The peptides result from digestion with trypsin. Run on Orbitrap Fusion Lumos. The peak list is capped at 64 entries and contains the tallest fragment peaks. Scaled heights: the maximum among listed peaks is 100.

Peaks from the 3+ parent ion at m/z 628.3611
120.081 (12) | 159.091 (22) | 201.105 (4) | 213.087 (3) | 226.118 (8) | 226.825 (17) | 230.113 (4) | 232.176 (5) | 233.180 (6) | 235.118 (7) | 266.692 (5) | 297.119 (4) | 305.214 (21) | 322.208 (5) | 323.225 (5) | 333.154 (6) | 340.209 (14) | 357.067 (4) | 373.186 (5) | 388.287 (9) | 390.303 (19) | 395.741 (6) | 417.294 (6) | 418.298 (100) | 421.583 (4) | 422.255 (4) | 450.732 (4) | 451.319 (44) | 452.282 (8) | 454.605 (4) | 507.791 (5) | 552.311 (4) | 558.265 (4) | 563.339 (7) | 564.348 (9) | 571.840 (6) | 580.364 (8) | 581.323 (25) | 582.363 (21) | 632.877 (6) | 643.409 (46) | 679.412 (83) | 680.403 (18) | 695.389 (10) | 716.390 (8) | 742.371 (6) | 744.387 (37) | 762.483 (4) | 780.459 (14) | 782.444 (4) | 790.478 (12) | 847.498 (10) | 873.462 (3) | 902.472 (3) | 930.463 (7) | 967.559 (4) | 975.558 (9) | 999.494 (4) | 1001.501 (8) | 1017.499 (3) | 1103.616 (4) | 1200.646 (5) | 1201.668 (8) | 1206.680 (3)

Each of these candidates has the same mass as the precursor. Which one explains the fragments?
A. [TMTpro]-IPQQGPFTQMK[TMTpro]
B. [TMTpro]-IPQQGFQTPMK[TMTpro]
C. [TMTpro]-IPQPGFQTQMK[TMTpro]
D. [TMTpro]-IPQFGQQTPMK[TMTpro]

D, [TMTpro]-IPQFGQQTPMK[TMTpro]. Series b and y, matched ions: 4 for A, 9 for B, 4 for C and 11 for D.

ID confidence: 0.99
Marked peaks: 120.08: imm. F | 226.12: int PQ | 230.11: int QT | 305.21: intact tag | 333.15: int QFG | 340.21: y3++ | 373.19: int PQF | 390.30: a1 | 418.30: b1 | 451.32: y1 | 558.27: int PQFGQ | 564.35: y2-H2O | 582.36: y2 | 643.41: b3 | 679.41: y3 | 762.48: a4 | 780.46: y4 | 790.48: b4 | 847.50: b5 | 975.56: b6 | 1103.62: b7